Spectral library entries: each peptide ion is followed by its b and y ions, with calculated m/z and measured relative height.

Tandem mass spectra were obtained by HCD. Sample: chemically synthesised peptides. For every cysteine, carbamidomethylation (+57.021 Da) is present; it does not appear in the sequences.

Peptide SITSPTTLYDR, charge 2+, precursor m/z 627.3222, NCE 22
175.119[30] y1+,
201.123[700] b2+,
290.146[30] y2+,
302.171[280] b3+,
389.203[130] b4+,
433.224[630] y7++,
453.209[100] y3+,
476.740[150] y8++,
527.264[420] y9++,
566.293[50] y4+,
583.806[20] y10++,
667.341[50] y5+,
768.389[50] y6+,
865.441[970] y7+,
952.473[430] y8+,
1053.521[1000] y9+

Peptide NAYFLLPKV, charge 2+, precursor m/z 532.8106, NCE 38
118.086[30] y1+,
186.087[220] b2+,
246.181[220] y2+,
343.234[1000] y3+,
349.151[230] b3+,
456.318[160] y4+,
496.219[20] b4+,
569.402[60] y5+,
716.471[80] y6+,
879.534[40] y7+

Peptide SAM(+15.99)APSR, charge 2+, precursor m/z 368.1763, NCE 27
159.076[310] b2+,
175.119[100] y1+,
262.151[40] y2+,
289.142[220] y5++,
306.112[170] b3+,
324.660[80] y6++,
359.204[750] y3+,
377.149[30] b4+,
430.241[1000] y4+,
577.276[750] y5+,
648.313[30] y6+

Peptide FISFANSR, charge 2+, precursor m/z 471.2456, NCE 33
175.119[90] y1+,
261.160[60] b2+,
262.151[10] y2+,
348.192[10] b3+,
376.194[30] y3+,
447.231[100] y4+,
594.299[110] y5+,
681.331[1000] y6+,
794.416[70] y7+

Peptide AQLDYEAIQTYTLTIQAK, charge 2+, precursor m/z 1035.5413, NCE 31
200.103[1000] b2+,
218.150[110] y2+,
313.187[250] b3+,
346.208[200] y3+,
428.214[250] b4+,
459.293[330] y4+,
560.340[320] y5+,
673.424[260] y6+,
720.320[170] b6+,
774.472[320] y7+,
791.357[150] b7+,
937.535[450] y8+,
1038.583[380] y9+,
1166.642[550] y10+,
1279.726[440] y11+,
1350.763[520] y12+,
1479.805[260] y13+,
1642.869[170] y14+,
1757.896[130] y15+

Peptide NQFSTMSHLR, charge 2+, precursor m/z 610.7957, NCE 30
175.119[100] y1+,
243.109[500] b2+,
288.203[50] y2+,
372.695[20] y6++,
390.177[150] b3+,
425.262[70] y3+,
489.745[60] y8++,
512.294[200] y4+,
553.774[40] y9++,
643.334[160] y5+,
744.382[280] y6+,
831.414[710] y7+,
978.483[1000] y8+

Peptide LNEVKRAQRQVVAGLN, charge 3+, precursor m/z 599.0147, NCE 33
133.061[320] y1+,
228.134[110] b2+,
246.145[20] y2+,
357.177[60] b3+,
548.323[10] b9++,
612.352[20] b10++,
661.886[110] b11++,
670.399[30] y12++,
711.420[200] b12++,
719.934[40] y13++,
746.939[120] b13++,
775.450[1000] b14++,
784.455[110] y14++,
831.992[350] b15++,
841.476[90] y15++

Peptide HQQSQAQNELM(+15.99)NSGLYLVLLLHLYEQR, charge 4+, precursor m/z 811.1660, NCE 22
340.659[143] b6++,
404.688[71] b7++,
461.710[143] b8++,
526.231[786] b9++,
582.773[286] b10++,
609.274[214] b5+,
656.291[143] b11++,
680.311[214] b6+,
693.375[143] y17+++,
731.070[286] y18+++,
756.828[143] b13++,
780.451[71] y12++,
808.370[357] b7+,
812.098[286] y20+++,
854.784[71] y21+++,
865.504[357] y14++,
909.020[357] y15++,
922.413[143] b8+,
966.041[571] y16++,
1039.559[1000] y17++,
1051.455[214] b9+,
1096.101[643] y18++,
1160.622[143] y19++,
1164.539[71] b10+,
1217.644[214] y20++